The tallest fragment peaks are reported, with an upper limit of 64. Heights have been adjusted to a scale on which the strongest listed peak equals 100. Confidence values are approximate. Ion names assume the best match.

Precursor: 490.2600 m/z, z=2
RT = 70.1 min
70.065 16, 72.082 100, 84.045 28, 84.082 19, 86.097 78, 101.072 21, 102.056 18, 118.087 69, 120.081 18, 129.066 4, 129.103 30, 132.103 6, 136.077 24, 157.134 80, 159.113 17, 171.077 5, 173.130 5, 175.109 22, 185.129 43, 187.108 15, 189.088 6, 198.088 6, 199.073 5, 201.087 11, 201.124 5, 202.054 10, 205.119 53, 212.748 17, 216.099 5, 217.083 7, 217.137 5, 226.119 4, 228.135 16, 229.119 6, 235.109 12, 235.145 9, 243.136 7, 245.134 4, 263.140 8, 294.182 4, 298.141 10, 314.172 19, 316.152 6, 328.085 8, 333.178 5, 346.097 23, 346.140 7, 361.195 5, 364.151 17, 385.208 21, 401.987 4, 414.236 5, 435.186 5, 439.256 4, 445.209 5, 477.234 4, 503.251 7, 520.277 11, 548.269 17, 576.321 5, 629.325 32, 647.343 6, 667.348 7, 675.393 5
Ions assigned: [(72.082, "imm V"), (157.134, "a(2)"), (86.097, "imm L/I"), (118.087, "y(1)"), (205.119, "y(2)"), (185.129, "b(2)"), (84.045, "imm E-H2O"), (136.077, "imm Y"), (385.208, "b(4)"), (101.072, "imm Q"), (314.172, "b(3)"), (102.056, "imm E"), (364.151, "internal-EAY"), (548.269, "b(5)"), (228.135, "internal-VQ"), (187.108, "y(2)-H2O"), (235.109, "internal-AY"), (201.087, "internal-EA"), (520.277, "a(5)"), (235.145, "internal-YV-CO"), (263.140, "internal-YV"), (243.136, "internal-LE"), (346.140, "internal-EAY-H2O"), (198.088, "internal-QS-H2O"), (316.152, "y(3)-NH3"), (647.343, "b(6)"), (414.236, "y(4)-H2O"), (216.099, "internal-QS"), (333.178, "y(3)"), (477.234, "internal-LEAY")]
Plausible peptides: {"ALEAYVQSV": "very strong"}
Precursor error: +3.3 ppm
Species: Homo sapiens
Observed mass: 978.505 Da

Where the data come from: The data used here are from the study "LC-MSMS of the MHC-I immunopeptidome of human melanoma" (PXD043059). Sample organism: Homo sapiens. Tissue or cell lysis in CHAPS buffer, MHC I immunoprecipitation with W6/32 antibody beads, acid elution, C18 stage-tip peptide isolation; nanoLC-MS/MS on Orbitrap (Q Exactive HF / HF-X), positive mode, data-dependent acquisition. Sample details: extract: MHC class I immunoprecipitated peptides. Digestion enzyme: none used.